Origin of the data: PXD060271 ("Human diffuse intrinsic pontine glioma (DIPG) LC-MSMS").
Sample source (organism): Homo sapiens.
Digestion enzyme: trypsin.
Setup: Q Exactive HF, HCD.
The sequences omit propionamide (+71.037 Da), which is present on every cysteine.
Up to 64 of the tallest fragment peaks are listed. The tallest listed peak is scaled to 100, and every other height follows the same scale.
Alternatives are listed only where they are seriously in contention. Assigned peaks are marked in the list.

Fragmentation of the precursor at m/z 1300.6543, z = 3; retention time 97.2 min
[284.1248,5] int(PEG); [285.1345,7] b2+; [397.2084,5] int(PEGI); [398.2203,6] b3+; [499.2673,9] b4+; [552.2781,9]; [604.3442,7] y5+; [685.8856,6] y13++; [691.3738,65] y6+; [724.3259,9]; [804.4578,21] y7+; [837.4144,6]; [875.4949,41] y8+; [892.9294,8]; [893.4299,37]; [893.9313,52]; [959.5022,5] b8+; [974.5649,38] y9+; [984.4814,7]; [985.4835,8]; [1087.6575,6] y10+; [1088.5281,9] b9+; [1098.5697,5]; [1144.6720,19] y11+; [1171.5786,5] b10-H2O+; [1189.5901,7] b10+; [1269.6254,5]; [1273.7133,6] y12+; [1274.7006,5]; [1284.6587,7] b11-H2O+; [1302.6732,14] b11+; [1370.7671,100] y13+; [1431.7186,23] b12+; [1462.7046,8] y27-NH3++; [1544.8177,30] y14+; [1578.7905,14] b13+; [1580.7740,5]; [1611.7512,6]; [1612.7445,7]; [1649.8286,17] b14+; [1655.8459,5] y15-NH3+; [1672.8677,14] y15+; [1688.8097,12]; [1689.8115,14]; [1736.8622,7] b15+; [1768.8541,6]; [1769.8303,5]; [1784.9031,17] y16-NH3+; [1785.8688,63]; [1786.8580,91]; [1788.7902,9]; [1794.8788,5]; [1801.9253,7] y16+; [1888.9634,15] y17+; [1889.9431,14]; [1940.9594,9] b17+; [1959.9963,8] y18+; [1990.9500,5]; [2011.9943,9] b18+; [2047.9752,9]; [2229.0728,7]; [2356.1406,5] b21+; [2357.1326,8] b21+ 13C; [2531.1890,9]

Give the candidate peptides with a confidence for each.
FHLTPLSYETLEFASGFASEQCPEGIVAISTNTLR [very strong, 99%]

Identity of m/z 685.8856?
m/z 685.8856, ion y13++, the last 13 residues (PEGIVAISTNTLR), charge 2+.

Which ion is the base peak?
That's y13+ at m/z 1370.7671, in other words the last 13 residues (PEGIVAISTNTLR), charge 1+.